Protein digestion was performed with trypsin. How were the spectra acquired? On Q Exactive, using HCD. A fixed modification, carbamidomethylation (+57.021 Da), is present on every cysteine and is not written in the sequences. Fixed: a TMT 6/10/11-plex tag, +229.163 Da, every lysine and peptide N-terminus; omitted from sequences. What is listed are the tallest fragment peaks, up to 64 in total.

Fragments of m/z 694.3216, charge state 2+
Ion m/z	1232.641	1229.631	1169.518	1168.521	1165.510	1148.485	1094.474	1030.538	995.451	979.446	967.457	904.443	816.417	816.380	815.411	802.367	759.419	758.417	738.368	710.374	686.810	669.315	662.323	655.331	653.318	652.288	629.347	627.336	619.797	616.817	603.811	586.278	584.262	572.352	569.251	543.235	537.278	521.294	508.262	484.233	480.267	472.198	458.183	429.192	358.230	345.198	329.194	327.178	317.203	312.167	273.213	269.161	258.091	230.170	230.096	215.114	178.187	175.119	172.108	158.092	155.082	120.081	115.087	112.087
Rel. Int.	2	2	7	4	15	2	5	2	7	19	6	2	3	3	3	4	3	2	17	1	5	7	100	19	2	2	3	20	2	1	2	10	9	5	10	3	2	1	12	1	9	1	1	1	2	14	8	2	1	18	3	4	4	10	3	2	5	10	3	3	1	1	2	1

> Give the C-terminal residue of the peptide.
It is arginine (R).

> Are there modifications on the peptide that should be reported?
Yes. On the peptide: oxidation on M4.

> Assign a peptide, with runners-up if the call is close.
{"DYFM[Oxidation]PCPGR": "confident"}

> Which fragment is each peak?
{"y1 +R": 175.119, "y3 +PG": 329.194, "y5 +PC": 586.278, "b1 +D": 345.198, "b2 +Y": 508.262, "b3 +F": 655.331, "b4 +M[Oxidation]": 802.367, "y1-NH3": 158.092, "y2-NH3": 215.114, "y3-NH3": 312.167, "y4-NH3": 472.198, "y5-NH3": 569.251, "y6-CH4SO": 669.315, "y7-CH4SO": 816.380, "y8-CH4SO": 979.446, "b4-CH4SO": 738.368, "b6-CH4SO": 995.451, "a1": 317.203, "a2": 480.267, "a3": 627.336, "precursor-CH4SO²⁺": 662.323, "imm(R-NH3)": 112.087, "imm(F)": 120.081, "intact tag": 230.170}
Probably co-isolated: QGVDADINGLR, charge 2, m/z 693.88; its peaks: y5 572.352, b4 629.347, y7 758.417, b6 815.411